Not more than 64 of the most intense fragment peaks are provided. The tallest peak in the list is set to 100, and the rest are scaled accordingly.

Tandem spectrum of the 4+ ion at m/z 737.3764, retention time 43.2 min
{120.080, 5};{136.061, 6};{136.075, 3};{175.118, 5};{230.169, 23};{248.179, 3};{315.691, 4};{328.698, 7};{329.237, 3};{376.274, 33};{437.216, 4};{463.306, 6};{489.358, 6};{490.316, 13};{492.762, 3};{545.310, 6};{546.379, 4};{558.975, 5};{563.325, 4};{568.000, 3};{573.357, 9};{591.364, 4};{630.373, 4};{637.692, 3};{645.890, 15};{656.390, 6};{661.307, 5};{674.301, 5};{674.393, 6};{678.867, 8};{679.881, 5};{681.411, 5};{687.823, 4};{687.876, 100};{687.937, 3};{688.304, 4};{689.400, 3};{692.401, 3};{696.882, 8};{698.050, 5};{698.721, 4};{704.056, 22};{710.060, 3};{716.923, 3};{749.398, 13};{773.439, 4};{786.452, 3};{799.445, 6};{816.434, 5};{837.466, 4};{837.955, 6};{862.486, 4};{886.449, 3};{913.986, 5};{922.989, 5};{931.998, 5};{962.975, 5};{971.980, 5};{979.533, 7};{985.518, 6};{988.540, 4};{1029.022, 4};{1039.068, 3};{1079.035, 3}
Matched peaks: [(120.08, "immonium F"), (230.17, "cleaved tag"), (329.24, "b1"), (376.27, "y1"), (437.22, "y5++"), (490.32, "y2"), (545.31, "b3"), (573.36, "y3-H2O"), (591.36, "y3"), (645.89, "b8++"), (674.39, "y4-H3PO4"), (681.41, "b9++"), (749.40, "b5"), (837.47, "b12-H3PO4++"), (862.49, "b6"), (886.45, "b12++"), (971.98, "b14-NH3++"), (1079.04, "b16-NH3++")]
Best match: [+229.1629]-VTDFGIAK[+229.1629]AS[+79.9663]NESTITT[+79.9663]TNK[+229.1629] selected as M+1
Estimated confidence: 20%
Runners-up: [+229.1629]-VTDFGIAK[+229.1629]AS[+79.9663]N[+0.9840]ESTIT[+79.9663]TTNK[+229.1629] (confidence 20%); [+229.1629]-VTDFGIAK[+229.1629]AS[+79.9663]NESTIT[+79.9663]TTNK[+229.1629] selected as M+1 (confidence 15%); [+229.1629]-VTDFGIAK[+229.1629]AS[+79.9663]NEST[+79.9663]ITTTNK[+229.1629] selected as M+1 (confidence 10%)
Measured neutral mass: 2945.476 Da (M+1 peak)

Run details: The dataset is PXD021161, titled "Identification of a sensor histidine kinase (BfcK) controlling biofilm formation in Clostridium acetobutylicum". The specimen is from Clostridium acetobutylicum. Conditions of this sample: medium: P2 fermentation medium. Enzyme: trypsin. The instrument was Q Exactive, and the fragmentation method was HCD.